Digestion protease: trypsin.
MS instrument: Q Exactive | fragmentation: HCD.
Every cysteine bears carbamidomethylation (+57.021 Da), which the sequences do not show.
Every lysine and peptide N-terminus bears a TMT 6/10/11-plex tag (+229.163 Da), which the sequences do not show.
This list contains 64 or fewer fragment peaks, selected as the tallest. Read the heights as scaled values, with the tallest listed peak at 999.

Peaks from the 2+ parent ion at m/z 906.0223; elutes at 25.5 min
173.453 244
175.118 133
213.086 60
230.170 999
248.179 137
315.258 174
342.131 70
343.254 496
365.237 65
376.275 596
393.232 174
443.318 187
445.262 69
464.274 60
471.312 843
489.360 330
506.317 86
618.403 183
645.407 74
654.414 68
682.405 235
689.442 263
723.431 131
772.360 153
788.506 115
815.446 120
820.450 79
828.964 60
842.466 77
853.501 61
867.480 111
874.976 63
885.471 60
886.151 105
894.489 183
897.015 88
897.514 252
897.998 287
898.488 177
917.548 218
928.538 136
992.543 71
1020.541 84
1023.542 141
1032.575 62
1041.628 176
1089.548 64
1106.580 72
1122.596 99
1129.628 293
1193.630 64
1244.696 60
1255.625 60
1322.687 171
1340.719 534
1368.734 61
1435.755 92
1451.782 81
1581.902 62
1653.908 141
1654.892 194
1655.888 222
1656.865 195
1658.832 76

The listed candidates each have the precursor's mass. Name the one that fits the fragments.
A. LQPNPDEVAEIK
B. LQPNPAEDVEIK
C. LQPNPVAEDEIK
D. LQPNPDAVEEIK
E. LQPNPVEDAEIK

Pick A, LQPNPDEVAEIK.

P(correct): 99%
Fragment matches: 376.28 is y_1 | 489.36 is y_2 | 618.40 is y_3 | 689.44 is y_4 | 788.51 is y_5 | 917.55 is y_6 | 1032.58 is y_7 | 1129.63 is y_8 | 1340.72 is y_10 | 343.25 is b_1 | 471.31 is b_2 | 682.41 is b_4 | 894.49 is b_6 | 1122.60 is b_8 | 1193.63 is b_9 | 1322.69 is b_10 | 1435.76 is b_11 | 315.26 is a_1 | 443.32 is a_2 | 654.41 is a_4 | 897.02 is p-H2O 2+ | 897.51 is p-NH3 2+ | 213.09 is int. PD | 342.13 is int. PDE | 230.17 is tag ion